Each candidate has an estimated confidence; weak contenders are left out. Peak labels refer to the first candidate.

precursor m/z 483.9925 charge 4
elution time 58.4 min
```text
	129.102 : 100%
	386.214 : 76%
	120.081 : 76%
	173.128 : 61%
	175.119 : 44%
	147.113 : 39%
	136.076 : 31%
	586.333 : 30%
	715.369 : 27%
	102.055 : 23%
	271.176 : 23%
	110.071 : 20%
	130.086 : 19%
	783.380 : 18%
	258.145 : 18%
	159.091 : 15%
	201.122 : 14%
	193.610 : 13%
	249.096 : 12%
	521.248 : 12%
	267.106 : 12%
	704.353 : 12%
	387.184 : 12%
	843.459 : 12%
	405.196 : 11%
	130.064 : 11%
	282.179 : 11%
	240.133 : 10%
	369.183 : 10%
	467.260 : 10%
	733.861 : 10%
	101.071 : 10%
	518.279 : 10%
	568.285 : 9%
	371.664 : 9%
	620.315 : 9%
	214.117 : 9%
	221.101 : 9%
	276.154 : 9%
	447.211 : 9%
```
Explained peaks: y1 +R (175.12), y3 +PN (386.21), y3(2+) (193.61), y5 +SI (586.33), y6 +E (715.37), y7 +K (843.46), y9(2+) +YE (568.29), y12(2+) +MTV (733.86), b2 +TV (201.12), y3-NH3 (369.18), a2 (173.13), int(EK-H2O) (240.13), int(EH-H2O) (249.10), int(EK) (258.15), int(EH) (267.11), int(EKE) (387.18), Imm-E (102.06), Imm-H (110.07), Imm-Y (136.08)
Proposed sequence: TVEHMTVYEKESIPNR
Chance of being right: 0.99
Mods: none
Formula: C83H133N23O28S
Calculated mass: 1931.9411 Da
Error: -0.1 ppm
Bond coverage: 8 of 15
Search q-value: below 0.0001
Protein: Glycerophosphocholine cholinephosphodiesterase ENPP6 (Enpp6, Q8BGN3)
Protein positions: 292-307
Taxon: Mus musculus
Measured neutral mass: 1931.941 Da

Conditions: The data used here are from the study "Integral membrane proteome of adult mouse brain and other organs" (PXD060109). The origin of the sample is Mus musculus. Conditions of this sample: genotype: wild type; material: forebrain; extract: integral membrane fraction (carbonate-extracted); time: adult. Digested with trypsin.